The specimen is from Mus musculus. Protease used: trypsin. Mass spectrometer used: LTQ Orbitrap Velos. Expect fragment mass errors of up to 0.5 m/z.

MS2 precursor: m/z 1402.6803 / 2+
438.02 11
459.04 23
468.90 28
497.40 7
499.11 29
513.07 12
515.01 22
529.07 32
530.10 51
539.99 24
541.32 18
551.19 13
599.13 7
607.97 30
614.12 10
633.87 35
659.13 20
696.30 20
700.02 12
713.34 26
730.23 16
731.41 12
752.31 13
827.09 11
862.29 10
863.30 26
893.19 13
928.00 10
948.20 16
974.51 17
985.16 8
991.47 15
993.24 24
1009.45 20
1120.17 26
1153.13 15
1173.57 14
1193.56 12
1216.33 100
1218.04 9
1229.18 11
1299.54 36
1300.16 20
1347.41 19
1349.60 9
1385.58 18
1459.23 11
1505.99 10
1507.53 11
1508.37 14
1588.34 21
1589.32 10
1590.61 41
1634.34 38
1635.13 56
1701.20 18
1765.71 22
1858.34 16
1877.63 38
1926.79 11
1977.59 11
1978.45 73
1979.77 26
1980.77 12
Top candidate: KLMHMADTIEEGTMPKEMSDIIQR (0.90)
Theoretical neutral mass: 2803.3377 Da
Intensity explained: 24%
Cleavages seen: 9 of 23
Organism: Mus musculus
Peak annotations:
438.02 11 n/a
459.04 23 n/a
468.90 28 n/a
497.40 7 n/a
499.11 29 n/a
513.07 12 n/a
515.01 22 n/a
529.07 32 y4
530.10 51 n/a
539.99 24 n/a
541.32 18 n/a
551.19 13 n/a
599.13 7 n/a
607.97 30 n/a
614.12 10 n/a
633.87 35 n/a
659.13 20 n/a
696.30 20 n/a
700.02 12 n/a
713.34 26 n/a
730.23 16 n/a
731.41 12 n/a
752.31 13 n/a
827.09 11 b7
862.29 10 y7
863.30 26 n/a
893.19 13 n/a
928.00 10 b8
948.20 16 n/a
974.51 17 n/a
985.16 8 n/a
991.47 15 y8
993.24 24 n/a
1009.45 20 n/a
1120.17 26 n/a
1153.13 15 b10-17
1173.57 14 n/a
1193.56 12 n/a
1216.33 100 y10
1218.04 9 n/a
1229.18 11 n/a
1299.54 36 b11
1300.16 20 n/a
1347.41 19 y11
1349.60 9 n/a
1385.58 18 n/a
1459.23 11 n/a
1505.99 10 n/a
1507.53 11 n/a
1508.37 14 n/a
1588.34 21 b14
1589.32 10 b14 isotope
1590.61 41 n/a
1634.34 38 y14
1635.13 56 n/a
1701.20 18 n/a
1765.71 22 n/a
1858.34 16 n/a
1877.63 38 n/a
1926.79 11 n/a
1977.59 11 y17
1978.45 73 n/a
1979.77 26 n/a
1980.77 12 n/a